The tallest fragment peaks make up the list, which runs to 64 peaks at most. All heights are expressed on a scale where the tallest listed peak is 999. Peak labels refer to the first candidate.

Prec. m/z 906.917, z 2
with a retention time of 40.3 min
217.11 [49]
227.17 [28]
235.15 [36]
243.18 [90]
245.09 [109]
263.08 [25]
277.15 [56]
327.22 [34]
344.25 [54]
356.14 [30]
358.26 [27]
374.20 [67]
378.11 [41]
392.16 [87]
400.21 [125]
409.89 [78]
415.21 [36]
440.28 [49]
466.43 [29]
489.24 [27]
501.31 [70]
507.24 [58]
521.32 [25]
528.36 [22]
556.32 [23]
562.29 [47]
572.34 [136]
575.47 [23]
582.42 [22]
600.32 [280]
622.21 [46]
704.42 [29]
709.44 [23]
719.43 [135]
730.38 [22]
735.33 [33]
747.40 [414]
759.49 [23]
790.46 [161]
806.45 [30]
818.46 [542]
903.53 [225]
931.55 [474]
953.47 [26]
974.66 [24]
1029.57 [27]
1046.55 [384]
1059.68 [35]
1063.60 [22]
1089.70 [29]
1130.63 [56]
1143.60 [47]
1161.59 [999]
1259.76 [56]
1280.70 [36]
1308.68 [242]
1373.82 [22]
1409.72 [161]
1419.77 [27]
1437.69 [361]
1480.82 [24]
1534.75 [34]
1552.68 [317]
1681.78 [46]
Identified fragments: 243.18: y2-H2O; 358.26: y3-H2O; 400.21: b4; 501.31: b5; 572.34: a6; 582.42: b6-H2O; 600.32: b6; 719.43: a7; 730.38: b7-NH3; 747.40: b7; 790.46: a8; 818.46: b8; 903.53: a9; 931.55: b9; 1029.57: b10-NH3; 1046.55: b10; 1143.60: b11-H2O; 1161.59: b11; 1280.70: a12; 1308.68: b12; 1409.72: a13; 1419.77: b13-H2O; 1437.69: b13; 1534.75: b14-H2O; 1552.68: b14; 1681.78: b15
Best match: RGADTVFALDDFEDEL [near certain, 99%]
Formula: C79H117N19O30; Calculated mass: 1811.8214 Da; Explained intensity: 78%; Backbone bonds with an ion: 12 of 15; Precursor neutral mass: 1811.819 Da; Stretches of unproven order: R1-D4

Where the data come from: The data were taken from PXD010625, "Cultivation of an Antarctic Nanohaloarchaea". Experimental condition: run type: fraction series; organism: Candidatus Nanohaloarchaeum antarcticus with Halorubrum lacusprofundi (enrichment co-culture); material: cells (whole cell protein extract); extract: SDS-PAGE gel slice, in-gel trypsin digest; fraction: gel slice below 52 kDa. Protease used: trypsin. Measured on Orbitrap Fusion Lumos. Fragment tolerance: 0.5 m/z.